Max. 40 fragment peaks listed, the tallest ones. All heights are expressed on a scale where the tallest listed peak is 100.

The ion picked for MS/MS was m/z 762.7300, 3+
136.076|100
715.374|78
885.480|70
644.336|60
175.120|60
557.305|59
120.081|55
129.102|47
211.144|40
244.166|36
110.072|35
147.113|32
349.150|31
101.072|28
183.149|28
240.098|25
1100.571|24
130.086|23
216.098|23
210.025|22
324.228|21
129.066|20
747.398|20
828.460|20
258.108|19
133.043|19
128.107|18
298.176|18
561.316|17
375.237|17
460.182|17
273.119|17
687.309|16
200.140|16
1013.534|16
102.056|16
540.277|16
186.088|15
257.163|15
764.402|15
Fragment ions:
* 175.120 = y1
* 557.305 = y5
* 644.336 = y6
* 715.374 = y7
* 828.460 = y8
* 885.480 = y9
* 1013.534 = y10
* 1100.571 = y11
* 258.108 = b2
* 273.119 = y2-17
* 540.277 = y5-17
* 240.098 = b2-18
* 460.182 = b4-18
* 687.309 = b6-18
* 102.056 = a1
* 183.149 = internal-PL-28
* 186.088 = internal-GQ
* 211.144 = internal-PL
* 216.098 = internal-SQ
* 298.176 = internal-SPL
* 324.228 = internal-PLL
* 349.150 = internal-QYG
* 101.072 = immonium Q
* 136.076 = immonium Y
Call: EQYGQVSPLLASQGLASPGIDR
Probability correct: 0.90
Modified residues: none
Molecular formula: C99H160N28O34
Calculated monoisotopic mass: 2285.1652 Da
Mass error: +1.3 ppm
Matched intensity: 67%
Cleavages seen: 9 of 21
Precursor neutral mass: 2285.168 Da

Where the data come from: The sample comes from Homo sapiens. Sample conditions: material: ejaculated spermatozoa. The digestion used trypsin. Precursors were fragmented using HCD.